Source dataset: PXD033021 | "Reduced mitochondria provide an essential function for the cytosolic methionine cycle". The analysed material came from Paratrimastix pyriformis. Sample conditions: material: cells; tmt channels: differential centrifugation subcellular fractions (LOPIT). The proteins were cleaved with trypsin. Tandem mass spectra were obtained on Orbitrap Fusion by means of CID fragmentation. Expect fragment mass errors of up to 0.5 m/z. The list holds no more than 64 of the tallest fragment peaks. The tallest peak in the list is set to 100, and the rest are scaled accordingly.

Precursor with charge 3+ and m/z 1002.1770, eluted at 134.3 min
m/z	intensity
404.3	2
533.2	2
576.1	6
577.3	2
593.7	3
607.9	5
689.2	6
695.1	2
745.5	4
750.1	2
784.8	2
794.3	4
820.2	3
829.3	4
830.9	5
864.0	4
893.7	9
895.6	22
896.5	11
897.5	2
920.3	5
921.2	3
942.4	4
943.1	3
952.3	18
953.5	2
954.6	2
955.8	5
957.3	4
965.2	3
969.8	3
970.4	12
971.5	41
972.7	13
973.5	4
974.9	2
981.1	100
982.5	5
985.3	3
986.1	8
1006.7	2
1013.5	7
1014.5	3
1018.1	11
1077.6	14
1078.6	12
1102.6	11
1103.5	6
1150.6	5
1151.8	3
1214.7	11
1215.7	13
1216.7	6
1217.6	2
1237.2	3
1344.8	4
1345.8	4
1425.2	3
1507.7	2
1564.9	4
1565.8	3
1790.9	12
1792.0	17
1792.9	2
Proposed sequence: [+229.1629]-FGM[+15.9949]NVVLAHPEGYELMPEVIETAGR
ID confidence: 99%
PTMs: a TMT 6/10/11-plex tag on the N-terminus and oxidation on M3
Calculated monoisotopic mass: 3003.5037 Da
Bond coverage: 13 of 24
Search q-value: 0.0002
Protein: ornithine carbamoyltransferase (PAPYR_676, M4QW99)
Residues: 233-257
Organism: Paratrimastix pyriformis
Stretches of unproven order: F1-V5, V6-L7, P10-E11, P17-E18, V19-I20, T22-R25
Explained peaks: {"404.3": "y4", "533.2": "y5", "745.5": "y7", "971.5": "y9", "1102.6": "y10", "1215.7": "y11", "1344.8": "y12", "1507.7": "y13", "1564.9": "y14", "1790.9": "y16", "794.3": "b5", "1006.7": "b7", "1077.6": "b8", "1214.7": "b9", "607.9": "b9^2", "830.9": "b13^2", "895.6": "b14^2", "952.3": "b15^2", "954.6": "y9-NH3", "943.1": "b15-H2O^2", "972.7": "y9 13C", "1078.6": "b8 13C", "1103.5": "y10 13C", "1216.7": "y11 13C", "1345.8": "y12 13C", "1565.8": "y14 13C"}